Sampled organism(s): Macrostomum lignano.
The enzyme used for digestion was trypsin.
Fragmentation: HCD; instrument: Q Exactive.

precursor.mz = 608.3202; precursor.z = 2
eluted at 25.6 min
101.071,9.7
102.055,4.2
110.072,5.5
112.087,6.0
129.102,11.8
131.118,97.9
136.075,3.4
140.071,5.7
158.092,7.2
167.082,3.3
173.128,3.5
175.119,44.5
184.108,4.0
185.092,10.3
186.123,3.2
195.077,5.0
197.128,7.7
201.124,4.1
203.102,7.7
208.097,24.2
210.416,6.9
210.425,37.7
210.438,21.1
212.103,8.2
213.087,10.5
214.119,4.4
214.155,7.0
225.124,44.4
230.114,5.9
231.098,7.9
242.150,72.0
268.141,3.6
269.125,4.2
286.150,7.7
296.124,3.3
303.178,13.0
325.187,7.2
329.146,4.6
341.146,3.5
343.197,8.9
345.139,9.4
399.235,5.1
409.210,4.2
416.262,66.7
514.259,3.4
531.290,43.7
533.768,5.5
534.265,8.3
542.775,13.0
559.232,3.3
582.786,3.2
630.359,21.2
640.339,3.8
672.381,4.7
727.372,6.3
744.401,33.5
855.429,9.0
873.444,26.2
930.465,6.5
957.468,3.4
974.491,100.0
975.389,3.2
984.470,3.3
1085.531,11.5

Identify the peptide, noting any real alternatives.
LQTENVDLQR (near certain, 99%)

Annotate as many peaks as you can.
immonium Q: 101.071
immonium E: 102.055
immonium R-NH3: 112.087
y1-NH3+: 158.092
y1+: 175.119
internal NV-CO: 186.123
internal TE-CO: 203.102
internal QT-H2O: 212.103
internal TE-H2O: 213.087
internal NV: 214.119
a2+: 214.155
b2-NH3+: 225.124
internal QT: 230.114
internal TE: 231.098
b2+: 242.150
y2-NH3+: 286.150
y2+: 303.178
b3-H2O+: 325.187
internal NVD: 329.146
b3+: 343.197
internal TEN: 345.139
y3-NH3+: 399.235
y3+: 416.262
y4-NH3+: 514.259
y4+: 531.290
y9-H2O++: 542.775
y5+: 630.359
y6-NH3+: 727.372
y6+: 744.401
y7-H2O+: 855.429
y7+: 873.444
y8-NH3+: 957.468
y8+: 974.491
y9-NH3+: 1085.531